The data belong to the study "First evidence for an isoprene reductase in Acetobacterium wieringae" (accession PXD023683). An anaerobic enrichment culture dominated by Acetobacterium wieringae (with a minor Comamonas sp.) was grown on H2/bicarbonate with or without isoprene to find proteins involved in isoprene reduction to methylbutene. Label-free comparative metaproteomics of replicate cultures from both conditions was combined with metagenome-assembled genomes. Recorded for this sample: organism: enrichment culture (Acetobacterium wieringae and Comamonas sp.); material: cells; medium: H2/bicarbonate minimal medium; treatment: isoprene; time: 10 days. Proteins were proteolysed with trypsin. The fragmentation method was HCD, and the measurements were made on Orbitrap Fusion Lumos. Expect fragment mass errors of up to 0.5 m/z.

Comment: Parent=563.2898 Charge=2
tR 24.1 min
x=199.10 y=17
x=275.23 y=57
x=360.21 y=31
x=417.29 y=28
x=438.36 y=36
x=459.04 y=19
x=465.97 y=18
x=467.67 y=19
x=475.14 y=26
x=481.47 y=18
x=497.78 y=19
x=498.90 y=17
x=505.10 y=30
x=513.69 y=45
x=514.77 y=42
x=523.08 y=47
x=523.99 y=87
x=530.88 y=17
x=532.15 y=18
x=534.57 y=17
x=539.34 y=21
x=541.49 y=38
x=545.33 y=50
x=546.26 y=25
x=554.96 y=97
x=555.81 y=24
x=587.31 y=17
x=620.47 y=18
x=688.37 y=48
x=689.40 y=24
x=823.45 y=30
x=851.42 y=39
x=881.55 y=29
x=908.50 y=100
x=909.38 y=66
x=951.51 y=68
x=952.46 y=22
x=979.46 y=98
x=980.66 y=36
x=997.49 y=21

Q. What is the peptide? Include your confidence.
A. RAVMETYGAK (secure, 99%)

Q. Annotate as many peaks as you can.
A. 275.23 = y3, 438.36 = y4, 539.34 = y5, 587.31 = b5, 688.37 = b6, 851.42 = b7, 908.50 = b8, 979.46 = b9, 823.45 = a7, 689.40 = b6 isotope, 909.38 = b8 isotope, 980.66 = b9 isotope

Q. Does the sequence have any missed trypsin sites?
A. No cut occurred after R1, so the count is 1.